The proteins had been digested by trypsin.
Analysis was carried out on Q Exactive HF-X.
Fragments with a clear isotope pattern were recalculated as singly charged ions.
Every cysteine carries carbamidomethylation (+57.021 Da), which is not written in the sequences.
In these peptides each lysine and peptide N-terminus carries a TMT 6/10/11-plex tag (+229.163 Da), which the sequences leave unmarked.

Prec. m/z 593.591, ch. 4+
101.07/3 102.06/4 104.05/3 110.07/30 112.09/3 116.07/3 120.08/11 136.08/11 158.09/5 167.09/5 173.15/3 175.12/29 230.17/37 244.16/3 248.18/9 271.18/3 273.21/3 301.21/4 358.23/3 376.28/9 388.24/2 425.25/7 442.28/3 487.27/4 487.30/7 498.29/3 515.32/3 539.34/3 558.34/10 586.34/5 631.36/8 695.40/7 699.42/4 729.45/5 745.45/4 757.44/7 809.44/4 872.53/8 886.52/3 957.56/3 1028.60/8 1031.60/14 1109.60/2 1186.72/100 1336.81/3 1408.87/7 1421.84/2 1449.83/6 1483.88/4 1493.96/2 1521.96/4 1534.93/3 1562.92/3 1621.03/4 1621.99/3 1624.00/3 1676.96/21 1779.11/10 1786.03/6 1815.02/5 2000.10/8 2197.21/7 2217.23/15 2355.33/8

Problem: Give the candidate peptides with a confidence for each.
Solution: RELEMFGKLNHANVVR (confidence 0.99)

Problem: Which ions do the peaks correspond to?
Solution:
230.17: intact tag
110.07: imm H
175.12: y1
1676.96: b10
120.08: imm F
558.34: y5
695.40: y6
757.44: b4
487.30: y4
1449.83: b8
158.09: y1-NH3
729.45: a4
809.44: y7
1483.88: y11
102.06: imm E
1562.92: b9
1534.93: a9
112.09: imm R-NH3
515.32: b2
104.05: imm M
1336.81: y10
498.29: b2-NH3
1421.84: a8

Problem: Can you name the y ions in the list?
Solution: y1, y4, y5, y6, y7, y10 and y11.

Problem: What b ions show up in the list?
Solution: b2, b4, b8, b9 and b10.